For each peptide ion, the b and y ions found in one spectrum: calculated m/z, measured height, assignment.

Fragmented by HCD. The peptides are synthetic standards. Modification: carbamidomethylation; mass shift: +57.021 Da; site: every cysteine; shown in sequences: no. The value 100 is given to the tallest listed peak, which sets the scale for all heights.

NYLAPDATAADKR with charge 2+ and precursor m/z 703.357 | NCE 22
175.119(1) <y1>
278.114(24) <b2>
303.214(14) <y2>
391.198(46) <b3>
418.241(1) <y3>
462.235(42) <b4>
472.743(9) <y9^2+>
489.278(1) <y4>
508.262(14) <y10^2+>
560.315(1) <y5>
564.804(20) <y11^2+>
646.336(4) <y12^2+>
661.363(2) <y6>
674.314(1) <b6>
732.400(5) <y7>
846.399(1) <b8>
847.427(2) <y8>
944.480(100) <y9>
1015.517(34) <y10>
1103.500(5) <b11>
1128.601(11) <y11>

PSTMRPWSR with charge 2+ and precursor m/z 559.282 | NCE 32
175.119(100) <y1>
185.092(26) <b2>
262.151(8) <y2>
286.140(9) <b3>
416.716(13) <y6^2+>
428.710(6) <b7^2+>
467.240(15) <y7^2+>
510.756(16) <y8^2+>
545.283(76) <y4>
573.281(26) <b5>
856.413(10) <b7>

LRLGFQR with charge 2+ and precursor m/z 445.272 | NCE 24
175.119(76) <y1>
270.192(38) <b2>
303.178(4) <y2>
310.679(2) <y5^2+>
358.216(5) <b6^2+>
383.277(5) <b3>
388.730(15) <y6^2+>
440.298(6) <b4>
450.246(5) <y3>
507.267(34) <y4>
587.366(29) <b5>
620.352(100) <y5>
715.425(74) <b6>

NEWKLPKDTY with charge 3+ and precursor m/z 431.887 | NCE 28
182.081(56) <y1>
244.093(14) <b2>
279.637(2) <b4^2+>
283.129(6) <y2>
312.155(22) <y5^2+>
368.697(3) <y6^2+>
430.172(16) <b3>
432.745(8) <y7^2+>
525.785(25) <y8^2+>
556.790(3) <b9^2+>
590.306(5) <y9^2+>
623.304(100) <y5>
671.351(4) <b5>
736.388(26) <y6>
864.483(6) <y7>

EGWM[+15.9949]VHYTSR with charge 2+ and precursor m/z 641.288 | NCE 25
175.119(11) <y1>
262.151(11) <y2>
332.164(4) <y5^2+>
363.199(31) <y3>
373.151(13) <b3>
455.216(23) <y7^2+>
520.186(24) <b4>
526.262(59) <y4>
548.256(43) <y8^2+>
576.766(37) <y9^2+>
619.254(13) <b5>
663.321(100) <y5>
756.313(16) <b6>
762.389(43) <y6>
909.425(21) <y7>
919.377(12) <b7>
1020.424(5) <b8>
1107.456(3) <b9>

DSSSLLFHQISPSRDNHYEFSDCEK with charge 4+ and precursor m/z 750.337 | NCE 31
147.113(10) <y1>
203.066(21) <b2>
276.155(3) <y2>
290.098(1) <b3>
377.130(4) <b4>
436.186(16) <y3>
490.214(4) <b5>
539.213(2) <y8^2+>
551.213(2) <y4>
595.250(2) <y14^3+>
603.298(3) <b6>
638.245(7) <y5>
641.310(2) <b17^3+>
664.764(6) <y10^2+>
738.679(4) <b19^3+>
750.367(100) <b7>
778.397(2) <b14^2+>
785.313(18) <y6>
799.350(26) <y19^3+>
835.910(3) <b15^2+>
837.045(29) <y20^3+>
874.740(14) <y21^3+>
892.371(17) <y14^2+>
903.750(24) <y22^3+>
914.356(15) <y7>
932.761(49) <y23^3+>
935.887(21) <y15^2+>
961.461(7) <b17^2+>
961.772(7) <y24^3+>
992.429(22) <y16^2+>
1056.458(17) <y17^2+>
1077.419(6) <y8>
1107.514(3) <b19^2+>
1124.987(9) <y18^2+>
1198.522(7) <y19^2+>